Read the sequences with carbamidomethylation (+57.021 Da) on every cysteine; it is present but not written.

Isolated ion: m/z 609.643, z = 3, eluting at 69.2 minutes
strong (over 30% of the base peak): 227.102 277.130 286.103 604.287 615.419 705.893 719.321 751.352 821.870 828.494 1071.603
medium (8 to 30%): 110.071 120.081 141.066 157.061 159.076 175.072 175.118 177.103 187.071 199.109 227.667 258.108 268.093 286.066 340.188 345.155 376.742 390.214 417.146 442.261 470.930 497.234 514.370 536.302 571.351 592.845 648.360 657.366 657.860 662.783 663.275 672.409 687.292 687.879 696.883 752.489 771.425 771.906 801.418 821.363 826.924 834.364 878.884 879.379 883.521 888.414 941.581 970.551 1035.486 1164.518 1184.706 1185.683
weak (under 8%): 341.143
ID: SSE(-h2o)MPELTSMHTLLLR
How sure: good
Next best: nothing close
Modified residues: dehydration on E3
Formula: C78H131N21O25S2
Calculated mass: 1825.9066 Da
Order taken from the database: none
Peak annotations: 110.071 imm. H; 157.061 b2-H2O+; 175.072 b2+; 175.118 y1+; 199.109 int. PE-CO; 227.102 int. PE; 258.108 a3+; 268.093 b3-H2O+; 286.103 b3+; 340.188 int. PEL; 376.742 y6++; 417.146 b4+; 442.261 y7++; 514.370 y4+; 536.302 y9++; 592.845 y10++; 615.419 y5+; 648.360 y11-H2O++; 657.366 y11++; 696.883 y12-H2O++; 705.893 y12++; 752.489 y6+; 771.425 y13++; 826.924 y14++; 883.521 y7+; 970.551 y8+; 1071.603 y9+; 1184.706 y10+

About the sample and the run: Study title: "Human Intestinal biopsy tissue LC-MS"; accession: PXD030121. Species sampled: Homo sapiens. For digestion, trypsin was used. Tandem mass spectra were obtained on Orbitrap Exploris 480 by means of HCD fragmentation.